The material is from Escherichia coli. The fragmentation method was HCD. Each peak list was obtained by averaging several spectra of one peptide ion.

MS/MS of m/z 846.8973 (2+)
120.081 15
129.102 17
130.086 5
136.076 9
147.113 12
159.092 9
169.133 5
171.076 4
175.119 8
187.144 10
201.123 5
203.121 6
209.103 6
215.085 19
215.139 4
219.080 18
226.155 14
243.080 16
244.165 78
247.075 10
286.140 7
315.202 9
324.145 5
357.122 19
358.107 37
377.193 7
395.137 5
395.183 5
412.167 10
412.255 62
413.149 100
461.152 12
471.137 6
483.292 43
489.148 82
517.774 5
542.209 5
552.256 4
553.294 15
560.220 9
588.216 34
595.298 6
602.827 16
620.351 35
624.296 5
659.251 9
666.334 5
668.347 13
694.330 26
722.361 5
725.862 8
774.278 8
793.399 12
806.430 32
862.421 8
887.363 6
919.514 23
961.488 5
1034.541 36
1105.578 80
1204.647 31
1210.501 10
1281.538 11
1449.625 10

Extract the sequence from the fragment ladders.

Precursor m/z 846.8973, charge 2+, neutral mass 1691.780 Da.

y ladder, read from the C-terminal end, beginning with water plus a proton (19.018):
y1 147.113: +128.095 = K
y2 244.165: +97.052 = P
y3 315.202: +71.037 = A
y4 412.255: +97.053 = P
y5 483.292: +71.037 = A
y6 620.351: +137.059 = H
y7 806.430: +186.079 = W
y8 919.514: +113.084 = L/I
y9 1034.541: +115.027 = D
y10 1105.578: +71.037 = A
y11 1204.647: +99.069 = V
Subtract the last y ion from the whole peptide (MH+): 488.14 = residues left unassigned

The b ladder begins at 1.007 (a proton) and is read from the N-terminus:
b? 243.080: +242.073 = residues left unassigned
b? 358.107: +115.027 = a mass that would fit D
b? 489.148: +131.041 = M
b? 588.216: +99.068 = V
b? 659.251: +71.035 = A
b? 774.278: +115.027 = D
b? 887.363: +113.085 = L/I
b? 1210.501: +323.138 = a gap that may be H + W (this step gives no order)
b? 1281.538: +71.037 = A
b? 1449.625: +168.087 = a gap that may be A + P (this step gives no order)
Subtracting water and the last b ion from MH+: 225.15 = a gap that may be K + P (this step gives no order)

Result: [242.073 Da][115.027 Da]MVADLWHAPAPK, incomplete where a mass is shown. Mass does not tell L from I, so L stands for either.

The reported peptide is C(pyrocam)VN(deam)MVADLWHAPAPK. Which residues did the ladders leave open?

242.073: C(pyrocam)V, 242.073 by calculation
115.027: N(deam), 115.027 by calculation
Peptide mass: 1691.780 Da (calculated).

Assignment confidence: very high, 99%
Fragment ions: 489.15 [b4], 1105.58 [y10], 244.17 [y2], 412.26 [y4], 483.29 [y5], 358.11 [b3], 1034.54 [y9], 620.35 [y6], 588.22 [b5], 806.43 [y7], 1204.65 [y11], 919.51 [y8], 215.09 [a2], 219.08 [int. N(deam)M-CO], 129.10 [y1-H2O], 602.83 [y11(2+)], 243.08 [b2], 553.29 [y10(2+)], 226.16 [y2-H2O], 668.35 [y12(2+)], 461.15 [a4], 147.11 [y1], 1281.54 [b11], 1449.63 [b13], 247.08 [int. N(deam)M], 1210.50 [b10], 560.22 [a5], 159.09 [immonium W], 315.20 [y3], 659.25 [b6], 725.86 [y13(2+)], 774.28 [b7], 377.19 [int. HAPA], 286.14 [int. VAD], 209.10 [int. HA], 471.14 [b4-H2O], 887.36 [b8], 517.77 [y9(2+)], 324.15 [int. WH], 395.18 [int. WHA], 130.09 [y1-NH3], 552.26 [int. DLWH]